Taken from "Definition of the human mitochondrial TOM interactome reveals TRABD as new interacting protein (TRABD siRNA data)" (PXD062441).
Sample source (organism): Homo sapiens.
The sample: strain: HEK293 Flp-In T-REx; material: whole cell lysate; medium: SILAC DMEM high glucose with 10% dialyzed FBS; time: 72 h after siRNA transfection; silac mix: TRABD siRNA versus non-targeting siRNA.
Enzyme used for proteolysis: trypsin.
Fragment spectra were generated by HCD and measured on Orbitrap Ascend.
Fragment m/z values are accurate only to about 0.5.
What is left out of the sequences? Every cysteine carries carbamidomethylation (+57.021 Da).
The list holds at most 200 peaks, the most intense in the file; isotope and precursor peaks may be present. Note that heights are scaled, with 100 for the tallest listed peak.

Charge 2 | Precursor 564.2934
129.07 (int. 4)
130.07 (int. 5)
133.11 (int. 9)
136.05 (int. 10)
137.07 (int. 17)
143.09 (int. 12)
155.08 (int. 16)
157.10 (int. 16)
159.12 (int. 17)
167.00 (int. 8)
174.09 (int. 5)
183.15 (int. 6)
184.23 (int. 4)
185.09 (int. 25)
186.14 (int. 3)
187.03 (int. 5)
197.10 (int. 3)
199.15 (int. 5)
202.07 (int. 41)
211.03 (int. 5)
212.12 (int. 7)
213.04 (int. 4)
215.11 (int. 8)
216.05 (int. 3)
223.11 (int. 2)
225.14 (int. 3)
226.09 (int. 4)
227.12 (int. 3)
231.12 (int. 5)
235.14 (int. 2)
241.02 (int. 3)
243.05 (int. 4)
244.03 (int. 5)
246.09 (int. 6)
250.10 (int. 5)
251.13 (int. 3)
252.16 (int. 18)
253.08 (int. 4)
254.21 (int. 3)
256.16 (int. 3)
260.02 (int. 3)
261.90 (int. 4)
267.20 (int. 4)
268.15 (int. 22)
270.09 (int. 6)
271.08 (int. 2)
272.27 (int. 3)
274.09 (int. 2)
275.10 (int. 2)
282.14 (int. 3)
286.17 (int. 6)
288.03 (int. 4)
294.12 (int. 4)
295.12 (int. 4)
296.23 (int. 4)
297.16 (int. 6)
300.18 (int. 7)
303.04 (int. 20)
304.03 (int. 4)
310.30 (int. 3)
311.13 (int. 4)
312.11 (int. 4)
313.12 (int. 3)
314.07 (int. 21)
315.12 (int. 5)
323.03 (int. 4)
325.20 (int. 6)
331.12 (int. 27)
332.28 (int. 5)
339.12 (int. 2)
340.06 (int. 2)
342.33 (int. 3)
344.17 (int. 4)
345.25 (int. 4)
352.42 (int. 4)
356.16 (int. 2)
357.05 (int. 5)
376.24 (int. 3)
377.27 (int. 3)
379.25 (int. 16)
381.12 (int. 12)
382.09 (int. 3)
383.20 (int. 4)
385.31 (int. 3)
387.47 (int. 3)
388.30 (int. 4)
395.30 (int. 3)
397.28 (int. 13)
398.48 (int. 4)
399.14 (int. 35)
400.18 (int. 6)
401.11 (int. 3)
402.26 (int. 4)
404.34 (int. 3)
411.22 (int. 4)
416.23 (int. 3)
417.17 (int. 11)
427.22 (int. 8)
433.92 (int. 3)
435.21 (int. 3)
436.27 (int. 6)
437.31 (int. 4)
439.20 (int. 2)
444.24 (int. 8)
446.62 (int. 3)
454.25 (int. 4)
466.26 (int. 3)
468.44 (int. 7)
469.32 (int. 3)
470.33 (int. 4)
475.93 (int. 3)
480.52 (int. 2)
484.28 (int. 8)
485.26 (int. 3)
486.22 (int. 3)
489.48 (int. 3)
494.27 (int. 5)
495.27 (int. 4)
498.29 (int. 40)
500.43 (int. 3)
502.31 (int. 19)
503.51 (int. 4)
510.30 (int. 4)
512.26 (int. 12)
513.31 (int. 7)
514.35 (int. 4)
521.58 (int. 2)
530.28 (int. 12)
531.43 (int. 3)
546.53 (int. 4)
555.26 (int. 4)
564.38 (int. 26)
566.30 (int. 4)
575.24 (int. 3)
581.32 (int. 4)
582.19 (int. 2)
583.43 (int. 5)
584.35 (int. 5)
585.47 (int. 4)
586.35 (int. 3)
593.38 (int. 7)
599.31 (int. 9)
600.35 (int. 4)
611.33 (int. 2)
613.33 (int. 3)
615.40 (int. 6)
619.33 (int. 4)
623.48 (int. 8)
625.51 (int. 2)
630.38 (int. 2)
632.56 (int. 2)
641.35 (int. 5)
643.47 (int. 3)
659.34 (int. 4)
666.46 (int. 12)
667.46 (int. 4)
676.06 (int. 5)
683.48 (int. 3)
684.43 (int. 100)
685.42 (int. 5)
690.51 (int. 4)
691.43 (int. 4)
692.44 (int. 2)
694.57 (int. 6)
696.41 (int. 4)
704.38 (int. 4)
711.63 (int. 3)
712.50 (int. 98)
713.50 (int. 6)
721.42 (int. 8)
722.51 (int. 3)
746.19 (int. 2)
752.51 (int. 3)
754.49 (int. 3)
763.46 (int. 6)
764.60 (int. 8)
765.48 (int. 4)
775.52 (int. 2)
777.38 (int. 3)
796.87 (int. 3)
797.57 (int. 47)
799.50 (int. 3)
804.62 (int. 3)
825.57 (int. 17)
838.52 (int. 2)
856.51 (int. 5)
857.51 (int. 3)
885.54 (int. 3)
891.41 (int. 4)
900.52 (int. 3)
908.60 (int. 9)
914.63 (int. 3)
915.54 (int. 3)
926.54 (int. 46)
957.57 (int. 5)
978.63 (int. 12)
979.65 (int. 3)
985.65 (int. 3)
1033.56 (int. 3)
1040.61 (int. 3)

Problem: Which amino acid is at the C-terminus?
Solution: Lysine (K)

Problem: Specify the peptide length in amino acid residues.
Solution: It has 9 residues.

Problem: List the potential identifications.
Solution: SNELWTEIK(+8), near certain, 99%

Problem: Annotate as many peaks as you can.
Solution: 684.43 y5, 797.57 y6, 926.54 y7, 202.07 b2, 498.29 y4, 399.14 y6 2+, 331.12 b3, 185.09 b2-NH3, 268.15 y2, 314.07 b3-NH3, 303.04 a3, 159.12 immonium W, 137.07 y1-H2O, 379.25 y3-H2O, 155.08 y1, 397.28 y3, 666.46 y5-H2O, 427.22 b4-NH3, 444.24 b4, 685.42 y5 iso1, 174.09 a2, 667.46 y5-H2O iso1, 630.38 b5

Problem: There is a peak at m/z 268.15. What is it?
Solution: At m/z 268.15: y2, corresponding to the last 2 residues (IK), charge 1+.

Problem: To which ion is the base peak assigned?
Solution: At m/z 684.43: y5, corresponding to the last 5 residues (WTEIK), charge 1+.